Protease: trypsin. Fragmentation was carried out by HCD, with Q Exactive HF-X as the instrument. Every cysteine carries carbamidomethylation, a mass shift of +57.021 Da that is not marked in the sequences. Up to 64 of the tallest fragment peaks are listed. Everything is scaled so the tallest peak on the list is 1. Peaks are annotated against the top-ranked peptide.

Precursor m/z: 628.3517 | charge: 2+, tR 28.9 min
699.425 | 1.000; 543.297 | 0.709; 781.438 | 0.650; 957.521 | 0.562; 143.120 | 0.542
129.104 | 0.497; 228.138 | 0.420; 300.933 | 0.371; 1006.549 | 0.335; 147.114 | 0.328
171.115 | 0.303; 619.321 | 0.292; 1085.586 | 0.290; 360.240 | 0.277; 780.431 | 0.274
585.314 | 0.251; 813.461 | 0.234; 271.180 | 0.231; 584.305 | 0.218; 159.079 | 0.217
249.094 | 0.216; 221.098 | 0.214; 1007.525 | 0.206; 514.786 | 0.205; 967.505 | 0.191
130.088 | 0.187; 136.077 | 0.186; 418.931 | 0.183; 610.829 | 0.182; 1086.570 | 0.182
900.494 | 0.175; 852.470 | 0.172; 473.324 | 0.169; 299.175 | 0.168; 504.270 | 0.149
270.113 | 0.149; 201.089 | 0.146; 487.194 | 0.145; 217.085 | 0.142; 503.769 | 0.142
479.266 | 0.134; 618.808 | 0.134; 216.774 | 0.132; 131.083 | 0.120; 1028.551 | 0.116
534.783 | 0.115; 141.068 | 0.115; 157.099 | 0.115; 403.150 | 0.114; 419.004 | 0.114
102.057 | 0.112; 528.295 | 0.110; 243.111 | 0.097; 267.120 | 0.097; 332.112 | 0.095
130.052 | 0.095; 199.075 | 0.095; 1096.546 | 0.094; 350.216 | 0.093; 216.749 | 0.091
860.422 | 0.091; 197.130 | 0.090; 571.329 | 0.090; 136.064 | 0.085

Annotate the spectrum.
147.114 [y1 +K], 360.240 [y3 +GR], 473.324 [y4 +I], 699.425 [y6 +PE], 350.216 [y6(2+)], 813.461 [y7 +N], 900.494 [y8 +S], 957.521 [y9 +G], 479.266 [y9(2+)], 1028.551 [y10 +A], 514.786 [y10(2+)], 1085.586 [y11 +G], 543.297 [y11(2+)], 171.115 [b2 +GL], 228.138 [b3 +G], 299.175 [b4 +A], 129.104 [y1-H2O], 130.088 [y1-NH3], 534.783 [y11-NH3(2+)], 143.120 [a2], 271.180 [a4], 102.057 [imm(E)]

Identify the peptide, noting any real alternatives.
* GLGAGSNPEIGRK (prob. 99%)

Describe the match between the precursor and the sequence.
By calculation the m/z is 628.3413, which means an error of +16.6 ppm.

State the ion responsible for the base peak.
For m/z 699.425, the assignment is y6: the last 6 residues (PEIGRK), charge 1+.